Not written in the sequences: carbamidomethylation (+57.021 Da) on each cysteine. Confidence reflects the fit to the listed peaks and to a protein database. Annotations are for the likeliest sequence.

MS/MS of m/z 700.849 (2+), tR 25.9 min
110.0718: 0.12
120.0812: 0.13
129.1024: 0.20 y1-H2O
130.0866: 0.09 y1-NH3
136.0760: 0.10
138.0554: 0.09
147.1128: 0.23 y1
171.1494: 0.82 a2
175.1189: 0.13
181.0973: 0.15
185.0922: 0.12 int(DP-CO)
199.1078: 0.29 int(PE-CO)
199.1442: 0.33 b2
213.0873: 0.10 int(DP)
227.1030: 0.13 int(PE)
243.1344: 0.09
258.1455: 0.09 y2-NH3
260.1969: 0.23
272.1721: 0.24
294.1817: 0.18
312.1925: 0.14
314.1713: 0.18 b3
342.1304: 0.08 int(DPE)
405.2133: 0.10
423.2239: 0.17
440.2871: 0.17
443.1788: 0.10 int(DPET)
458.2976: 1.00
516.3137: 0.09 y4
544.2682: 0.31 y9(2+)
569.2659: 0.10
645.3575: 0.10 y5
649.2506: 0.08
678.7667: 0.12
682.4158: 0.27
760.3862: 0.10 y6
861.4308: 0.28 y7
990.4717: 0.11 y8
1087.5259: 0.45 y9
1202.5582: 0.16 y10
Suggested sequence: VVDPETDEQLQK - 99%
Mods: none | Formula: C59H97N15O24 | Explained intensity: 55% | Bond coverage: 8 of 11 | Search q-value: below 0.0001 | Neutral mass: 1399.683 Da

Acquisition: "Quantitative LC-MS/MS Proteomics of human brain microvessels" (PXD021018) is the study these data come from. The sample analysed here came from Homo sapiens. Label-free quantitative proteomics of microvessels isolated from human brain samples to measure drug-metabolizing enzymes, transporters and other proteins for use in physiologically based pharmacokinetic models. The samples are individual donor brains. The digestion used trypsin. Spectra were recorded on Q Exactive HF using HCD fragmentation.